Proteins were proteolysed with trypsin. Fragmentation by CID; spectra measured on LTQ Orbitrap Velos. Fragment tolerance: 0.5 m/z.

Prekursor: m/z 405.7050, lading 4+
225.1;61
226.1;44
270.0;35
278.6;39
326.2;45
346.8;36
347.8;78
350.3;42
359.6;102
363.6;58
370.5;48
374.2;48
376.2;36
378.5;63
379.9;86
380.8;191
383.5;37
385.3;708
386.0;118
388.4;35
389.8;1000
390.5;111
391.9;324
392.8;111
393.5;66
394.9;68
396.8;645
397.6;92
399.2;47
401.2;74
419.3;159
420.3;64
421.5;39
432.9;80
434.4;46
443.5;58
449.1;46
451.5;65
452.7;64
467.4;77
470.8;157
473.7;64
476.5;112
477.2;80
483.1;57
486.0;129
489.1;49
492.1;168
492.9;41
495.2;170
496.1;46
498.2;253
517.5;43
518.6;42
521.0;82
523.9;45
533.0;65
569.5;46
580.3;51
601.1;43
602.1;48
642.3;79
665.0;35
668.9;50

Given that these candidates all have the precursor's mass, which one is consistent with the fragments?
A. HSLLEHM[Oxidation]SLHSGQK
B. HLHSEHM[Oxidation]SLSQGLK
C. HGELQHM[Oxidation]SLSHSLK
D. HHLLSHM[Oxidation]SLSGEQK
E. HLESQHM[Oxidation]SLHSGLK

A fits best. Matching the b and y ions to the spectrum gives 21 for A, 6 for B, 8 for C, 7 for D and 5 for E.

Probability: 0.99
Assigned peaks: 225.1 is b2 | 359.6 is b6²⁺ | 419.3 is y4 | 432.9 is b7²⁺ | 476.5 is b8²⁺ | 492.1 is b13³⁺ | 495.2 is y13³⁺ | 521.0 is y9²⁺ | 580.3 is b5